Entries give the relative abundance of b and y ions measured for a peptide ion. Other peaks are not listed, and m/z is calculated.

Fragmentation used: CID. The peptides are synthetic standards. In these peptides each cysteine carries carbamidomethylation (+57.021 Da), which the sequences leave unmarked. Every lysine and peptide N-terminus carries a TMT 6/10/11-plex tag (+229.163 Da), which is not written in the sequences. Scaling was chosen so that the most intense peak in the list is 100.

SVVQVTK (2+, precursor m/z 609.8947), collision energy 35
902.587/29 "y(6)"
843.514/34 "b(6)"
803.519/87 "y(5)"
742.466/47 "b(5)"
704.450/77 "y(4)"
643.398/77 "b(4)"
576.392/72 "y(3)"
515.339/78 "b(3)"
477.323/71 "y(2)"
451.797/4 "y(6)²⁺"
416.271/62 "b(2)"
402.263/2 "y(5)²⁺"
376.276/100 "y(1)"
352.729/6 "y(4)²⁺"
317.202/42 "b(1)"

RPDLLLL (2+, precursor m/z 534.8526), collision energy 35
937.603/5 "b(6)"
824.519/18 "b(5)"
711.435/17 "b(4)"
683.434/2 "y(6)"
598.351/11 "b(3)"
586.381/1 "y(5)"
483.324/1 "b(2)"
471.354/4 "y(4)"
469.305/100 "b(6)²⁺"
412.763/58 "b(5)²⁺"
386.271/4 "b(1)"
358.270/11 "y(3)"
356.221/17 "b(4)²⁺"
245.186/8 "y(2)"

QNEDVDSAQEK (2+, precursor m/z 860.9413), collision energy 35
1363.654/23 "y(10)"
1345.607/17 "b(10)"
1249.611/6 "y(9)"
1216.564/11 "b(9)"
1120.568/18 "y(8)"
1088.506/6 "b(8)"
1017.469/3 "b(7)"
1005.541/52 "y(7)"
930.437/96 "b(6)"
906.473/14 "y(6)"
815.410/13 "b(5)"
791.446/100 "y(5)"
716.341/61 "b(4)"
704.414/9 "y(4)"
633.377/12 "y(3)"
601.314/14 "b(3)"
505.318/11 "y(2)"
472.272/10 "b(2)"
376.276/11 "y(1)"
358.229/10 "b(1)"

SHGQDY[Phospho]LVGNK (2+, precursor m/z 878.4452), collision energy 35
1439.688/14 "y(10)"
1380.615/17 "b(10)"
1302.629/40 "y(9)"
1266.572/11 "b(9)"
1245.608/1 "y(8)"
1209.550/46 "b(8)"
1117.549/14 "y(7)"
1110.482/17 "b(7)"
1002.522/87 "y(6)"
997.398/9 "b(6)"
759.493/19 "y(5)"
754.368/100 "b(5)"
720.348/22 "y(10)²⁺"
690.811/5 "b(10)²⁺"
651.818/9 "y(9)²⁺"
646.409/27 "y(4)"
639.341/18 "b(4)"
633.789/2 "b(9)²⁺"
623.308/3 "y(8)²⁺"
605.279/4 "b(8)²⁺"
559.278/3 "y(7)²⁺"
547.340/68 "y(3)"
511.283/8 "b(3)"
501.765/2 "y(6)²⁺"
499.203/2 "b(6)²⁺"
490.319/12 "y(2)"
454.261/24 "b(2)"
377.688/8 "b(5)²⁺"
376.276/46 "y(1)"
317.202/11 "b(1)"

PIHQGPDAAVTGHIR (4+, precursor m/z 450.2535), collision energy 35
682.399/12 "y(6)"
611.320/6 "y(12)²⁺"
608.338/50 "b(10)²⁺"
583.331/62 "y(5)"
577.366/25 "b(3)"
558.804/100 "b(9)²⁺"
547.291/31 "y(11)²⁺"
523.285/62 "b(8)²⁺"
518.780/12 "y(10)²⁺"
504.270/44 "b(13)³⁺"
487.766/19 "b(7)²⁺"
482.283/38 "y(4)"
440.307/25 "b(2)"
425.262/12 "y(3)"
412.741/6 "y(8)²⁺"
381.727/12 "b(5)²⁺"
353.216/19 "b(4)²⁺"
341.703/12 "y(6)²⁺"
292.169/25 "y(5)²⁺"
289.187/12 "b(3)²⁺"
288.203/6 "y(2)"
241.645/6 "y(4)²⁺"
213.135/12 "y(3)²⁺"

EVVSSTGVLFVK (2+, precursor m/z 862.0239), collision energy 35
1364.835/45 "y(11)"
1347.772/46 "b(11)"
1265.767/62 "y(10)"
1248.704/51 "b(10)"
1166.698/100 "y(9)"
1101.635/77 "b(9)"
1079.666/45 "y(8)"
992.634/36 "y(7)"
988.551/80 "b(8)"
891.586/58 "y(6)"
889.483/47 "b(7)"
834.565/39 "y(5)"
832.461/27 "b(6)"
735.497/94 "y(4)"
731.414/43 "b(5)"
682.921/1 "y(11)²⁺"
644.382/54 "b(4)"
633.387/2 "y(10)²⁺"
622.413/78 "y(3)"
557.350/79 "b(3)"
540.337/2 "y(8)²⁺"
496.821/2 "y(7)²⁺"
475.344/57 "y(2)"
458.281/69 "b(2)"
376.276/86 "y(1)"
359.213/74 "b(1)"

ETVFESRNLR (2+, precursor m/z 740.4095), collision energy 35
1305.700/32 "b(9)"
1192.616/7 "b(8)"
1121.606/21 "y(9)"
1078.573/11 "b(7)"
1020.559/7 "y(8)"
922.472/11 "b(6)"
921.490/14 "y(7)"
835.440/100 "b(5)"
774.422/7 "y(6)"
706.397/21 "b(4)"
653.354/46 "b(9)²⁺"
645.379/71 "y(5)"
596.812/11 "b(8)²⁺"
561.307/68 "y(9)²⁺"
559.329/25 "b(3)"
558.347/4 "y(4)"
539.790/14 "b(7)²⁺"
460.260/18 "b(2)"
402.246/11 "y(3)"
359.213/29 "b(1)"
288.203/4 "y(2)"

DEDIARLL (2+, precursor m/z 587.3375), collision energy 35
829.478/24 "y(7)"
773.388/20 "b(5)"
702.351/32 "b(4)"
700.435/15 "y(6)"
589.267/10 "b(3)"
521.790/24 "b(7)²⁺"
474.240/63 "b(2)"
472.324/32 "y(4)"
465.248/100 "b(6)²⁺"
415.243/2 "y(7)²⁺"
401.287/5 "y(3)"
345.197/32 "b(1)"
245.186/4 "y(2)"

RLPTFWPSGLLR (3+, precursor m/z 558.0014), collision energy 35
1173.641/2 "y(10)"
1030.604/8 "b(6)"
975.541/3 "y(8)"
844.524/12 "b(5)"
828.473/24 "y(7)"
749.443/60 "b(11)²⁺"
697.456/4 "b(4)"
692.901/77 "b(10)²⁺"
643.866/48 "y(11)²⁺"
642.393/100 "y(6)"
636.359/31 "b(9)²⁺"
607.848/5 "b(8)²⁺"
587.324/1 "y(10)²⁺"
564.332/3 "b(7)²⁺"
545.341/25 "y(5)"
538.798/8 "y(9)²⁺"
515.805/87 "b(6)²⁺"
499.355/4 "b(2)"
488.274/2 "y(8)²⁺"
458.309/11 "y(4)"
422.766/28 "b(5)²⁺"
414.740/8 "y(7)²⁺"
401.287/11 "y(3)"
386.271/6 "b(1)"
349.232/7 "b(4)²⁺"
321.700/19 "y(6)²⁺"
298.708/1 "b(3)²⁺"
288.203/5 "y(2)"
250.181/2 "b(2)²⁺"
193.639/4 "b(1)²⁺"
175.119/12 "y(1)"